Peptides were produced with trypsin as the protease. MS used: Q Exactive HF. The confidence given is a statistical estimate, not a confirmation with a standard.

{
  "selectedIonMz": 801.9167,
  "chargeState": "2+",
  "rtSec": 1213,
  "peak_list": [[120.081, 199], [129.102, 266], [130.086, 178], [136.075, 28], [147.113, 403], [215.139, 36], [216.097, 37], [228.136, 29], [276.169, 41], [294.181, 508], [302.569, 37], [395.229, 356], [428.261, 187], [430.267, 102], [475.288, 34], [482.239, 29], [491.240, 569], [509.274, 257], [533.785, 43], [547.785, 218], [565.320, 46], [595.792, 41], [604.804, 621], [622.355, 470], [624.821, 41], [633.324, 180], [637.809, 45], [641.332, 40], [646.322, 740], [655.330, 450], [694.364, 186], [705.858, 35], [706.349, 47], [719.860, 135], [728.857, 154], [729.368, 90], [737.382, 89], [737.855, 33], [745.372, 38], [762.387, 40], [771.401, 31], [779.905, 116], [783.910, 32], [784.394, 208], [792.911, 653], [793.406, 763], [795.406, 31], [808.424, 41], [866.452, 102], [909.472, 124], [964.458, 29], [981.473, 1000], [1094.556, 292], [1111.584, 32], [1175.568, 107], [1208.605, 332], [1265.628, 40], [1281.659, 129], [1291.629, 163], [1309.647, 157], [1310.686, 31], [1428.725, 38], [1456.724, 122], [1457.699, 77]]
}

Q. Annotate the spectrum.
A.
147.113	y1 +K
294.181	y2 +F
395.229	y3 +T
509.274	y4 +N
622.355	y5 +I
737.382	y6 +D
808.424	y7 +A
909.472	y8 +T
1175.568	y10 +HE
745.372	y13++ +TGR
215.139	b2 +LT
428.261	b4 +GR
565.320	b5 +H
694.364	b6 +E
795.406	b7 +T
866.452	b8 +A
981.473	b9 +D
491.240	b9++
1094.556	b10 +I
547.785	b10++
1208.605	b11 +N
604.804	b11++
1309.647	b12 +T
655.330	b12++
1456.724	b13 +F
728.857	b13++
129.102	y1-H2O
130.086	y1-NH3
276.169	y2-H2O
482.239	b9-H2O++
1291.629	b12-H2O
646.322	b12-H2O++
719.860	b13-H2O++
1281.659	a12
1428.725	a13
792.911	parent-H2O++
793.406	parent-NH3++
216.097	NT internal
228.136	IN internal
120.081	immonium F

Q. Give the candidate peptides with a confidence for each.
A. LTGRHETADINTFK
P(correct): 99%

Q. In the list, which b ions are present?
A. b2, b4, b5, b6, b7, b8, b9, b10, b11, b12 and b13.

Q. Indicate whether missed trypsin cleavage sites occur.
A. Yes: after R4 (1 in all).

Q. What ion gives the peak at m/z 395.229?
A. That's y3 at m/z 395.229, in other words the last 3 residues (TFK), charge 1+.